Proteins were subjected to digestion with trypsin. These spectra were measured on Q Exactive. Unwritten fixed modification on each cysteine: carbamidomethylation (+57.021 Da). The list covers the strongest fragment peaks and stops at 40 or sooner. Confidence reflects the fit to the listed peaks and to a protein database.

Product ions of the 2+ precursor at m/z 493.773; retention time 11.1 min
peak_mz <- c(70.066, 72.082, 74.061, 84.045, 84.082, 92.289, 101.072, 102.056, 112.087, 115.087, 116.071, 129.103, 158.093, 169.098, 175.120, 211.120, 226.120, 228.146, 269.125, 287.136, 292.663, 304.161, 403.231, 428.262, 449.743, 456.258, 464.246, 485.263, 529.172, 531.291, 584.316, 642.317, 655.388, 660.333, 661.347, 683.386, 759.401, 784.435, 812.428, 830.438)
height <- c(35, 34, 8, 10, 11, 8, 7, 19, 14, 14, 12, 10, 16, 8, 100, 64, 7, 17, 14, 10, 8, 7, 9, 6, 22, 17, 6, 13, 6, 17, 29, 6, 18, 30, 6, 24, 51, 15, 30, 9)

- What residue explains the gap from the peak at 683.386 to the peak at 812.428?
  Taking the difference yields 129.042, in agreement with glutamate (E), residue mass 129.043.

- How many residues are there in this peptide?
  8 residues long.

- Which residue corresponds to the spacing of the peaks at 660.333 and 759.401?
  Between the peaks lies a gap of 99.068, matching valine (V), for which the residue mass is 99.068.

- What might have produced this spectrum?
  ARVEQVER, probability 0.99

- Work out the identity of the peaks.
  175.120 (y1), 304.161 (y2), 403.231 (y3), 531.291 (y4), 660.333 (y5), 759.401 (y6), 228.146 (b2), 456.258 (b4), 584.316 (b5), 292.663 (b5^2), 683.386 (b6), 812.428 (b7), 158.093 (y1-NH3), 287.136 (y2-NH3), 642.317 (y5-H2O), 449.743 (y7-NH3^2), 211.120 (b2-NH3), 428.262 (a4), 655.388 (a6), 784.435 (a7), 485.263 (p-NH3^2), 72.082 (immonium V), 84.045 (immonium E-H2O), 101.072 (immonium Q), 102.056 (immonium E), 112.087 (immonium R-NH3)

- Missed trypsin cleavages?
  The enzyme failed to cut after R2, giving a count of 1.

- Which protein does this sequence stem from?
  Thymidylate kinase (MDCFG202_LOCUS214333, A0A9N8WNU9, Gibberella zeae), residues 634 to 641 (not unique: other genes encoding it, 1).

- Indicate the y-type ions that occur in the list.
  y1, y2, y3, y4, y5 and y6.

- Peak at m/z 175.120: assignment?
  m/z 175.120 is assigned as y1, that is, the last residue (R), charge 1+.